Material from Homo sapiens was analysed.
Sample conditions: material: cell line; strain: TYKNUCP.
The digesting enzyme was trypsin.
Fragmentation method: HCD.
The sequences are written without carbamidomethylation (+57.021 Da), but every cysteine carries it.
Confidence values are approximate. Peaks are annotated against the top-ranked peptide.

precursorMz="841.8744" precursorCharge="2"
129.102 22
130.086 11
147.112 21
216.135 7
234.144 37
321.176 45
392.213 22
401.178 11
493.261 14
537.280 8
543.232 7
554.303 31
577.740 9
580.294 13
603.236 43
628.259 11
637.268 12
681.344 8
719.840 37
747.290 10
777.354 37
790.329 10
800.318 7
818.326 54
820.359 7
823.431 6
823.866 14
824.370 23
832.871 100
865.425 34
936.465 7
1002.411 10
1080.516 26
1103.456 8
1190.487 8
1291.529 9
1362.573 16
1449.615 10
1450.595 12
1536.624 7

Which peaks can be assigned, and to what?
| m/z | ion |
|---|---|
| 129.102 | y(1)-H2O |
| 130.086 | y(1)-NH3 |
| 147.112 | y(1) |
| 216.135 | y(2)-H2O |
| 234.144 | y(2) |
| 321.176 | y(3) |
| 392.213 | y(4) |
| 401.178 | b(3) |
| 493.261 | y(5) |
| 543.232 | b(11)-H2O++ |
| 580.294 | y(6) |
| 603.236 | b(5) |
| 637.268 | b(13)-H2O++ |
| 681.344 | y(7) |
| 719.840 | y(15)++ |
| 747.290 | b(7) |
| 777.354 | y(16)++ |
| 790.329 | a(8) |
| 800.318 | b(8)-H2O |
| 818.326 | b(8) |
| 832.871 | precursor-H2O++ |
| 865.425 | y(9) |
| 936.465 | y(10) |
| 1002.411 | b(10) |
| 1080.516 | y(12) |
| 1103.456 | b(11) |
| 1190.487 | b(12) |
| 1291.529 | b(13) |
| 1362.573 | b(14) |
| 1449.615 | b(15) |
| 1536.624 | b(16) |

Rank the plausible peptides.
EDRSDGSAPSTSTASSK (high, 99%)

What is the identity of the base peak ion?
Ion precursor-H2O++ is the peak at m/z 832.871: the whole peptide after loss of water.

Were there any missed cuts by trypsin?
1, located after R3.